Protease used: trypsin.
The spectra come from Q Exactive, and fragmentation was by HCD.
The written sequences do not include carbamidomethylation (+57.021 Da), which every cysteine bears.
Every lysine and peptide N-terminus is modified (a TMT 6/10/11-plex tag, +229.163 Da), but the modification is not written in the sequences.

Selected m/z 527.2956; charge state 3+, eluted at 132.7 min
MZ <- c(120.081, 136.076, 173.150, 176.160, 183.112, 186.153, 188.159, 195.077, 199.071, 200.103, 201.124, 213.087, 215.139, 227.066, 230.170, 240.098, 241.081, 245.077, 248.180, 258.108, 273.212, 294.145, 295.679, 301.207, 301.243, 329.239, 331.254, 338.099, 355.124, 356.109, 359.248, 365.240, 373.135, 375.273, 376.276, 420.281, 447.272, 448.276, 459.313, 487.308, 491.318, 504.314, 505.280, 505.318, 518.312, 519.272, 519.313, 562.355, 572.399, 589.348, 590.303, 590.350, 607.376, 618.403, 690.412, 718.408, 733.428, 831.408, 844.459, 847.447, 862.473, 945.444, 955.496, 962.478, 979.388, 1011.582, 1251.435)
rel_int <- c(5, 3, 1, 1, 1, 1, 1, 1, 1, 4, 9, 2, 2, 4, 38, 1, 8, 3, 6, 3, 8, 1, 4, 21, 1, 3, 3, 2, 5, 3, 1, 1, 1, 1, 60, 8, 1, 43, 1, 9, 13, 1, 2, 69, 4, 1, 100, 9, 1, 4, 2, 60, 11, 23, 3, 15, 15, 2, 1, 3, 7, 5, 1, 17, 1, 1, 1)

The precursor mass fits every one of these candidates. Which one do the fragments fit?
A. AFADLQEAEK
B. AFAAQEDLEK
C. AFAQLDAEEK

The answer is AFAAQEDLEK, option B. Matched b and y ion counts: 5 for A, 12 for B and 5 for C.

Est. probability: 0.99
Fragment ions: 120.081 is imm F | 200.103 is int. AQ | 227.066 is int. ED-H2O | 230.170 is intact tag | 240.098 is int. QE-H2O | 245.077 is int. ED | 258.108 is int. QE | 273.212 is a1+ | 301.207 is b1+ | 355.124 is int. QED-H2O | 359.248 is y1-NH3+ | 373.135 is int. QED | 376.276 is y1+ | 420.281 is a2+ | 448.276 is b2+ | 487.308 is y2-H2O+ | 491.318 is a3+ | 505.318 is y2+ | 519.313 is b3+ | 562.355 is a4+ | 590.350 is b4+ | 618.403 is y3+ | 690.412 is a5+ | 718.408 is b5+ | 733.428 is y4+ | 844.459 is y5-H2O+ | 847.447 is b6+ | 862.473 is y5+ | 945.444 is b7-NH3+ | 962.478 is b7+